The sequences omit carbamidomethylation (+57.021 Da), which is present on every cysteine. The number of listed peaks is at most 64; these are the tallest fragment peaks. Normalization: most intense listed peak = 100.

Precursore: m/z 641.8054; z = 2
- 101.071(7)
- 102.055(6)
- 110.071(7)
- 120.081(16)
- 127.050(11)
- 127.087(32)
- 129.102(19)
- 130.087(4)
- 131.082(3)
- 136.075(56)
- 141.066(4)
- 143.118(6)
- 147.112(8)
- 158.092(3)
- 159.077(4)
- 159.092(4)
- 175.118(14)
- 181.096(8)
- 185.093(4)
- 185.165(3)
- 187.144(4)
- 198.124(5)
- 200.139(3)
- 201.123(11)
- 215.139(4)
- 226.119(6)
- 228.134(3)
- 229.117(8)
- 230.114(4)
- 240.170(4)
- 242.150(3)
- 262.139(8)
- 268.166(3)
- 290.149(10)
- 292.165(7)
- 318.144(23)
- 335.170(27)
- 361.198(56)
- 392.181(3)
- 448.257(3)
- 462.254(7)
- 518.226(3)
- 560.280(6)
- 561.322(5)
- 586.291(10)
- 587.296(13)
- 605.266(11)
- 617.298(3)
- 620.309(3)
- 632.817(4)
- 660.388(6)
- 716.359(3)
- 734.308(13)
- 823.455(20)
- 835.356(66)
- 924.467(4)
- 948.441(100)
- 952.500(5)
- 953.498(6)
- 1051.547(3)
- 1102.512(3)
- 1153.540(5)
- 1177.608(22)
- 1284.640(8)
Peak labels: 175.118 = y1, 361.198 = y2, 605.266 = y4, 734.308 = y5, 835.356 = y6, 948.441 = y7, 560.280 = y8++, 335.170 = b2, 448.257 = b3, 158.092 = y1-NH3, 1102.512 = y8-NH3, 318.144 = b2-NH3, 187.144 = int(IT-CO), 215.139 = int(IT), 102.055 = imm(E), 136.075 = imm(Y), 159.092 = imm(W)
Top hit: YK(+43.01)ITEEDWR
Confidence in the match: 0.90
Molecular formula: C57H83N15O19
Share of listed intensity explained: 54%
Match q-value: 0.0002
From protein: Polyphosphate:AMP phosphotransferase (PA3455, Q9HYF1)
Position in protein: 431-439
Organism: Pseudomonas aeruginosa
Precursor neutral mass: 1281.596 Da
Order not shown by the fragments: E6-D7

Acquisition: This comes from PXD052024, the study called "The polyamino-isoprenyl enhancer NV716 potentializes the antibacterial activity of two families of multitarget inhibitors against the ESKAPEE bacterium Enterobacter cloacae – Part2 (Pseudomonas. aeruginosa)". Sample organism: Pseudomonas aeruginosa BWHPSA046. Digestion: trypsin. The experiment used Q Exactive Plus as its mass spectrometer. Multiply charged fragments may be listed at their singly charged m/z, since the data were charge-deconvoluted.